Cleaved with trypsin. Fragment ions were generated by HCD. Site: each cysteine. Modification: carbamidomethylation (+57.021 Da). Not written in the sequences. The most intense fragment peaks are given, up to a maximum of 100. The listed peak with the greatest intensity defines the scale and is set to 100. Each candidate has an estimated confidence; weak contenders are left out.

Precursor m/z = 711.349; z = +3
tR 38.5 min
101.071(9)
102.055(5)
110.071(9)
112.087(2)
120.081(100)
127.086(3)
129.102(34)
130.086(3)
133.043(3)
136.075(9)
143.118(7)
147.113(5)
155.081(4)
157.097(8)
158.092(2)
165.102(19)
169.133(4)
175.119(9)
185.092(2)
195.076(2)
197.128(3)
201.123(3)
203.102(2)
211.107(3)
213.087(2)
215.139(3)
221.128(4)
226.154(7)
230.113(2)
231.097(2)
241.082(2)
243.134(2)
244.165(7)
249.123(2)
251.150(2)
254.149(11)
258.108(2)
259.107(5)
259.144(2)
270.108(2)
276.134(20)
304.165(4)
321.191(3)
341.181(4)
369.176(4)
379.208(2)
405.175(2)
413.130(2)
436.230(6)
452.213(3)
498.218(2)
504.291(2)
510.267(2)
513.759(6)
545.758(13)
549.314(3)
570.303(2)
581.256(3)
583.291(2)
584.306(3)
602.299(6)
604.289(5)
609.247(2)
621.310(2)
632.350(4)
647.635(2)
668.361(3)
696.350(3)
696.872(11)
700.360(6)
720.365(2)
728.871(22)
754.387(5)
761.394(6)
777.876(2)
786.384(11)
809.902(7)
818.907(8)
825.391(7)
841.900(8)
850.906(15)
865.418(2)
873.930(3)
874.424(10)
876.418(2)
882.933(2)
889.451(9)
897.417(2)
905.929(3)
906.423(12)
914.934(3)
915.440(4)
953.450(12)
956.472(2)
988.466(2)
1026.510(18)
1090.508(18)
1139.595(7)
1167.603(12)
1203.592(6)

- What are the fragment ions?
  120.081 is Imm-F, 129.102 is a2, 728.871 is y13²⁺, 276.134 is FQ internal, 1090.508 is y9, 1026.510 is y9-CH4SO, 850.906 is y15²⁺, 545.758 is y9²⁺, 953.450 is y8, 906.423 is y16-NH3²⁺, 696.872 is y13-CH4SO²⁺, 254.149 is GPV internal, 786.384 is y14²⁺, 889.451 is y8-CH4SO, 110.071 is Imm-H, 101.071 is Imm-Q, 175.119 is y1, 157.097 is b2, 818.907 is y15-CH4SO²⁺, 841.900 is y15-H2O²⁺, 825.391 is y7, 1139.595 is y10-CH4SO, 1203.592 is y10, 700.360 is y12²⁺, 436.230 is y4, 761.394 is y7-CH4SO, 602.299 is y10²⁺, 513.759 is y9-CH4SO²⁺, 754.387 is y14-CH4SO²⁺, 102.055 is Imm-E, 369.176 is DGPV internal, 169.133 is PV-CO internal, 632.350 is y6-CH4SO, 304.165 is b3, 155.081 is GP internal, 915.440 is y16²⁺ 13C, 549.314 is y5, 914.934 is y16²⁺, 668.361 is y12-CH4SO²⁺, 127.086 is GP-CO internal, 905.929 is b17²⁺, 197.128 is PV internal, 696.350 is y6, 988.466 is y17²⁺, 251.150 is IH internal, 570.303 is y10-CH4SO²⁺, 882.933 is y16-CH4SO²⁺, 379.208 is y3, 405.175 is FQE internal, 258.108 is QE internal, 956.472 is y17-CH4SO²⁺, 720.365 is y13-NH3²⁺, 230.113 is QE-CO internal, 270.108 is DGP internal, 112.087 is Imm-R-NH3, 777.876 is y14-NH3²⁺, 897.417 is b17-NH3²⁺, 158.092 is y1-NH3

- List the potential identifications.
  GVFQEDGPVIHQEM[Oxidation]IGGFR
Confidence: 99%

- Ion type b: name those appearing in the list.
  b2, b3 and b17.